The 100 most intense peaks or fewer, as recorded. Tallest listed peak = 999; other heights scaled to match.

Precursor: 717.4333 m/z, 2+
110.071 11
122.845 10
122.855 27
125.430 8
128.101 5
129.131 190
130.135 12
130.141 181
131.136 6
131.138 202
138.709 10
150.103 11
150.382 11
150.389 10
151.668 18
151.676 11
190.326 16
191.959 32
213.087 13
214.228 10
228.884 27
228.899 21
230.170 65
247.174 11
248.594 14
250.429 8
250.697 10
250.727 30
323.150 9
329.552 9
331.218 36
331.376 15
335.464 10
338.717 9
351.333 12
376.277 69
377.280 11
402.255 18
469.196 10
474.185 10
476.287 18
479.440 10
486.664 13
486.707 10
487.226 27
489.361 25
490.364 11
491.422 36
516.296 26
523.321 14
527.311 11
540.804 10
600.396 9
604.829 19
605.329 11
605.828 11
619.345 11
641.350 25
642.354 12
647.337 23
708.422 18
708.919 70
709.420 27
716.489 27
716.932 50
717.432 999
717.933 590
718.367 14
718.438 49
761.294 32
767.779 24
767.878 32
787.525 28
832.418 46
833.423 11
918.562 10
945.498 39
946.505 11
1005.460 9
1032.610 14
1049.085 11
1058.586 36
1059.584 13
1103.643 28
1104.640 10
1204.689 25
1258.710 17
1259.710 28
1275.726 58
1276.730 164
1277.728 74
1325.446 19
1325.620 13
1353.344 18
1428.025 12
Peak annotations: 376.277 y1; 489.361 y2; 787.525 y5; 918.562 y6; 1032.610 y7; 1103.643 y8; 331.218 b1; 402.255 b2; 516.296 b3; 647.337 b4; 832.418 b6; 945.498 b7; 1058.586 b8; 619.345 a4; 708.422 p-18^2; 708.919 p-17^2; 717.432 p^2; 230.170 intact tag; 129.131 reporter ion; 130.135 reporter ion; 130.141 reporter ion; 131.136 reporter ion; 131.138 reporter ion; 377.280 y1 M+1; 490.364 y2 M+1; 709.420 p-17^2 M+1; 717.933 p^2 M+1; 718.438 p^2 M+2; 833.423 b6 M+1; 946.505 b7 M+1; 1059.584 b8 M+1; 1104.640 y8 M+1
Matches: {"(tmt)-TANMANLLK(tmt)": 0.99}
Modified residues: a TMT 6/10/11-plex tag on the N-terminus and a TMT 6/10/11-plex tag on K9 | Formula: C57[13C]8H114N14[15N]2O17S | Share of listed intensity explained: 69% | Organism: Lacticaseibacillus rhamnosus

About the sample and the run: The sample analysed here came from Lacticaseibacillus rhamnosus. The study compares the proteomes of naturally secreted extracellular vesicles (EVs) and artificially generated cell-derived vesicles (CDVs) from a water kefir isolate of Lactobacillus rhamnosus. The vesicle types were also compared in antioxidant and anti-inflammatory cell assays. Six samples were TMT 6-plex labelled and pooled into one LC-MS/MS run. Digestion enzyme: trypsin. Fragmentation = HCD.